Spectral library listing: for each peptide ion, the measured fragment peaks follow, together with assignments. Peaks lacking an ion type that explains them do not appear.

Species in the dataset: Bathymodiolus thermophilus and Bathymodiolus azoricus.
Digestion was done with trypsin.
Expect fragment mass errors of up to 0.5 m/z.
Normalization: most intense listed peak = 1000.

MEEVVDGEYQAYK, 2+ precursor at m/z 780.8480
261.10 ... 130 "b2", 310.21 ... 61 "y2", 381.26 ... 85 "y3", 390.24 ... 204 "b3", 391.20 ... 39 "b3 13C", 461.30 ... 122 "a4", 489.25 ... 384 "b4", 490.30 ... 57 "b4 13C", 509.37 ... 115 "y4", 510.42 ... 35 "y4 13C"
570.18 ... 44 "b5-H2O", 588.27 ... 260 "b5", 589.26 ... 57 "b5 13C", 650.95 ... 75 "y11^2", 672.36 ... 161 "y5", 673.30 ... 35 "y5 13C", 703.31 ... 252 "b6", 704.23 ... 62 "b6 13C", 715.53 ... 50 "y12^2", 732.36 ... 31 "a7"
760.26 ... 57 "b7", 771.62 ... 221 "p-H2O^2", 801.30 ... 92 "y6", 858.42 ... 636 "y7", 859.47 ... 217 "y7 13C", 889.34 ... 76 "b8", 955.47 ... 59 "y8-H2O", 956.58 ... 46 "y8-H2O 13C", 973.41 ... 1000 "y8", 974.40 ... 365 "y8 13C"
1052.44 ... 79 "b9", 1072.45 ... 747 "y9", 1073.52 ... 315 "y9 13C", 1154.59 ... 38 "y10-NH3", 1171.52 ... 271 "y10", 1172.45 ... 150 "y10 13C", 1180.50 ... 57 "b10", 1251.48 ... 67 "b11", 1252.47 ... 60 "b11 13C", 1300.65 ... 107 "y11"
1301.59 ... 102 "y11 13C", 1414.64 ... 123 "b12", 1415.68 ... 111 "b12 13C"
Match confidence: almost certain, 99%

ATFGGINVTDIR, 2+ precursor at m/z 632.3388
288.32 ... 410 "y2", 377.46 ... 78 "b4", 386.33 ... 68 "y3-NH3", 403.45 ... 232 "y3", 504.39 ... 535 "y4", 505.32 ... 152 "y4 13C", 529.36 ... 324 "b6-H2O", 546.31 ... 935 "y10^2", 597.05 ... 216 "y11^2", 603.45 ... 221 "y5"
604.40 ... 99 "y5 13C", 623.29 ... 541 "p-H2O^2", 644.52 ... 66 "b7-NH3", 717.48 ... 1000 "y6", 718.44 ... 148 "y6 13C", 743.46 ... 92 "b8-NH3", 760.52 ... 250 "b8", 830.62 ... 183 "y7", 831.59 ... 93 "y7 13C", 843.51 ... 110 "b9-H2O"
861.62 ... 107 "b9", 887.57 ... 330 "y8", 888.70 ... 151 "y8 13C", 944.60 ... 487 "y9", 945.63 ... 125 "y9 13C", 958.61 ... 77 "b10-H2O", 976.51 ... 324 "b10", 977.60 ... 81 "b10 13C", 1091.79 ... 122 "y10"
Match confidence: almost certain, 99%

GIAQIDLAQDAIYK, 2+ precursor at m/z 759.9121
310.26 ... 159 "y2", 423.37 ... 80 "y3", 455.43 ... 59 "a5", 466.29 ... 66 "b5-NH3", 483.25 ... 88 "b5", 494.31 ... 122 "y4", 598.47 ... 124 "b6", 609.40 ... 193 "y5", 610.27 ... 66 "y5 13C", 630.39 ... 114 "y11-H2O^2"
639.51 ... 249 "y11^2", 675.01 ... 574 "y12^2", 711.42 ... 334 "b7", 737.41 ... 330 "y6", 738.50 ... 133 "y6 13C", 782.48 ... 162 "b8", 808.46 ... 703 "y7", 809.48 ... 153 "y7 13C", 910.60 ... 64 "b9", 921.52 ... 177 "y8"
1036.59 ... 1000 "y9", 1037.47 ... 410 "y9 13C", 1096.65 ... 85 "b11", 1149.66 ... 423 "y10", 1150.57 ... 116 "y10 13C", 1209.57 ... 307 "b12", 1210.72 ... 207 "b12 13C", 1277.84 ... 69 "y11", 1372.68 ... 175 "b13"
Match confidence: almost certain, 99%

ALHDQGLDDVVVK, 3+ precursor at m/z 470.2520
147.18 ... 63 "y1", 228.25 ... 83 "y2-H2O", 246.27 ... 527 "y2", 337.75 ... 113 "y6^2", 368.38 ... 211 "b7^2", 385.39 ... 1000 "y7-H2O^2", 425.98 ... 249 "b8^2", 437.34 ... 78 "b4", 444.54 ... 67 "y4", 483.25 ... 57 "b9^2"
548.26 ... 244 "b5-NH3", 559.38 ... 160 "y5", 582.41 ... 117 "b11^2", 605.36 ... 187 "b6-NH3", 622.38 ... 166 "b6", 623.46 ... 50 "b6 13C", 674.45 ... 761 "y6", 675.52 ... 272 "y6 13C", 735.47 ... 92 "b7"
Match confidence: almost certain, 99%